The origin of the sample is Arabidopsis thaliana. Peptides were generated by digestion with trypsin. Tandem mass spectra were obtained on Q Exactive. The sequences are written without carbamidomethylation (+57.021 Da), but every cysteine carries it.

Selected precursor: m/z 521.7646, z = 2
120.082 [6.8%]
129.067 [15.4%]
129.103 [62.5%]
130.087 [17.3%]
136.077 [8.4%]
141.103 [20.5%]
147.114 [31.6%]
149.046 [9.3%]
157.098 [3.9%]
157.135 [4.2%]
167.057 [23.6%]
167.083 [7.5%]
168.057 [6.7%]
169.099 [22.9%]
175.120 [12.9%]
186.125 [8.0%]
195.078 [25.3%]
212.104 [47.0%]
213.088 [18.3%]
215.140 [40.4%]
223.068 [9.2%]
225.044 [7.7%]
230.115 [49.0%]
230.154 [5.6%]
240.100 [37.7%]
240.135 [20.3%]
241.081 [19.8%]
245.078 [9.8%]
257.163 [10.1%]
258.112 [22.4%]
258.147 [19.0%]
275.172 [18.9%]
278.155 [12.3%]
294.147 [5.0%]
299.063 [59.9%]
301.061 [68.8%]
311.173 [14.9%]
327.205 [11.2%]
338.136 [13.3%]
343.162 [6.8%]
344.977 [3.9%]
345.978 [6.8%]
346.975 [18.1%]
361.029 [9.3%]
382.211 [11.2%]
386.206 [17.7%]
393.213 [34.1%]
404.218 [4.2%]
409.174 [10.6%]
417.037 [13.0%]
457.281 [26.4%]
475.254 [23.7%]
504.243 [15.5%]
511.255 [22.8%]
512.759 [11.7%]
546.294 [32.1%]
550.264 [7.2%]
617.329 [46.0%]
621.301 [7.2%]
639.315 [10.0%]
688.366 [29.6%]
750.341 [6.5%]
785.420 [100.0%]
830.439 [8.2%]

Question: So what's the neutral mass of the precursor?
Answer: From (m/z − 1.00728) × 2 we get 1041.515 Da.

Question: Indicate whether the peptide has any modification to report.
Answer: No, nothing to report.

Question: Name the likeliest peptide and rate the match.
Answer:
#1 QEPAAAAEQK [secure, 99%]

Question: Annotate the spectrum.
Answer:
129.103 → y1-H2O
130.087 → y1-NH3
141.103 → internal-PA-CO
147.114 → y1
169.099 → internal-PA
230.115 → a2
240.100 → b2-H2O
240.135 → internal-PAA
241.081 → b2-NH3
257.163 → y2-H2O
258.112 → b2
258.147 → y2-NH3
275.172 → y2
311.173 → internal-PAAA
338.136 → b3-NH3
343.162 → internal-AAAE
382.211 → internal-PAAAA
386.206 → y3-H2O
393.213 → y8++
404.218 → y3
409.174 → b4-NH3
475.254 → y4
511.255 → internal-PAAAAE
512.759 → parent-H2O++
546.294 → y5
550.264 → b6-H2O
617.329 → y6
621.301 → b7-H2O
639.315 → b7
688.366 → y7
750.341 → b8-H2O
785.420 → y8

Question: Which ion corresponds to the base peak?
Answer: Ion: y8. m/z: 785.420. Corresponds to the last 8 residues (PAAAAEQK), charge 1+.

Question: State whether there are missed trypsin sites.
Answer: No site was missed.